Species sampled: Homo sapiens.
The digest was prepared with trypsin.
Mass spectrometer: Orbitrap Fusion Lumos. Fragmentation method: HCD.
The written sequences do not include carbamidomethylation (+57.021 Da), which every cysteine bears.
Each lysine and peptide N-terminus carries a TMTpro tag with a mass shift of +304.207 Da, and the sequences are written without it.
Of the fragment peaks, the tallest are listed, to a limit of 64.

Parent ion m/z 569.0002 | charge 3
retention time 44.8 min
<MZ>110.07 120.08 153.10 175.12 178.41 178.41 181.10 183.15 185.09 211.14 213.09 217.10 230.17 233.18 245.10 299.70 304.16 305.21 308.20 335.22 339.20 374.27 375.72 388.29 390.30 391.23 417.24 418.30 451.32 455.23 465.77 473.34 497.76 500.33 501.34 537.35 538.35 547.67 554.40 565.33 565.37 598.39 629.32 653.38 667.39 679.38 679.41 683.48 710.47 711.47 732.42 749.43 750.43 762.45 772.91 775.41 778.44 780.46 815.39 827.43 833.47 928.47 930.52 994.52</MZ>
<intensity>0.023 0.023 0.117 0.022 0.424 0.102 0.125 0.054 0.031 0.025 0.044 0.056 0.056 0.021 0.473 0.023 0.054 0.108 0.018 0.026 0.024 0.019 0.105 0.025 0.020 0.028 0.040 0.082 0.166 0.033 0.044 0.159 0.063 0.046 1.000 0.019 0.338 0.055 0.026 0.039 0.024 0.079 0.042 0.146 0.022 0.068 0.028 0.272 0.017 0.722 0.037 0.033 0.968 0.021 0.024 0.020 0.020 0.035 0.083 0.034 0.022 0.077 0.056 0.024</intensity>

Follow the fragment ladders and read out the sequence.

In neutral form, the 3+ precursor at m/z 569.0002 has a mass of 1703.979 Da.

The y ions, taken from the C-terminus, build up from water plus a proton (19.018):
y1 451.32: +432.30 = K(+304.21)
y2 538.35: +87.03 = S
y3 653.38: +115.03 = D
y4 750.43: +97.05 = P
y6 994.52: +244.09 = a gap consistent with M(+15.99) + P
The whole peptide (MH+) lies 710.47 above the last y ion, matching an open gap

b ladder, starting at 1.007 for a proton, read from the N-terminus:
b2 501.34: +500.33 = a gap consistent with P + V, after taking off the terminal +304.21
b3 598.39: +97.05 = P
b4 711.47: +113.08 = L/I

From these steps alone: {500.33}PL{244.09}PDSK. L = Leu or Ile.

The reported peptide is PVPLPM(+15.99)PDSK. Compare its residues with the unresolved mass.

The gap of 500.33 is (+304.21)-PV, calculated 500.328.
The gap of 244.09 is PM(+15.99), calculated 244.088.
The peptide's calculated mass is 1703.978 Da.

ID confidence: 0.95
Assignments: b2 at 501.34 | y4 at 750.43 | b4 at 711.47 | internal-PM(+15.99) at 245.10 | y2 at 538.35 | a4 at 683.48 | y1 at 451.32 | a2 at 473.34 | y3 at 653.38 | tag ion at 305.21 | y4 2+ at 375.72 | b3 at 598.39 | y6 2+ at 497.76 | internal-PM(+15.99)-CO at 217.10 | y6-CH4SO at 930.52 | precursor-CH4SO 3+ at 547.67 | internal-PL-CO at 183.15 | internal-PD at 213.09 | y6-CH4SO 2+ at 465.77 | y4-H2O at 732.42 | internal-PLPM(+15.99) at 455.23 | internal-PD-CO at 185.09 | internal-PL at 211.14 | y6 at 994.52 | y5-CH4SO at 833.47 | a1 at 374.27 | internal-PLP at 308.20